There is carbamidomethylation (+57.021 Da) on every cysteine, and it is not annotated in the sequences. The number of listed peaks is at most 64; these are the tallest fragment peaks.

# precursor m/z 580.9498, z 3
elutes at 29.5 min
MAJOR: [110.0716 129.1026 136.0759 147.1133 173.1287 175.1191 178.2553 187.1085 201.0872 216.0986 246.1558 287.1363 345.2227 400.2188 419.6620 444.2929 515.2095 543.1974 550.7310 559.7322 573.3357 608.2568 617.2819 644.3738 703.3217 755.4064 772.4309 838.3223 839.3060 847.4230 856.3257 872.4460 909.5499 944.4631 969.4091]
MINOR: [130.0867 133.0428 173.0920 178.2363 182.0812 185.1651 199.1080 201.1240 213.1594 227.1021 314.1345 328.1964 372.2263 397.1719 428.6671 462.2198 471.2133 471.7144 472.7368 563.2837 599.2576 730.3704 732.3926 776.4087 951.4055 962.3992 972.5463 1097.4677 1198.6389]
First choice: CGSTHPESLQAEVVAR, 0.99
Calculated monoisotopic mass: 1739.8261 Da
Matched intensity: 54%
Cleavages seen: 10 of 15
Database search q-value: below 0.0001
Precursor neutral mass: 1739.828 Da
Residues whose order the peaks leave open: C1-H5, P6-E7
Marked peaks:
imm(H) 110.07
a1 133.04
internal AE-CO 173.09
internal SL-CO 173.13
y1 175.12
internal PE-CO 199.11
internal AE 201.09
internal SL 201.12
internal PE 227.10
y2 246.16
internal PES 314.13
y3-NH3 328.20
y3 345.22
internal SLQA 400.22
b8-H2O++ 419.66
b8++ 428.67
y4 444.29
b5 543.20
y5 573.34
y6 644.37
y7-NH3 755.41
y7 772.43
b8-H2O 838.32
b8 856.33
b9-H2O 951.41
b9 969.41
y9 972.55
b10 1097.47
y11 1198.64

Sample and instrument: The origin of the sample is Moorella thermoacetica ATCC 39073. Sample details: strain: ATCC 39073. For digestion, trypsin was used. Instrument: Orbitrap Fusion Lumos (fragmentation by HCD).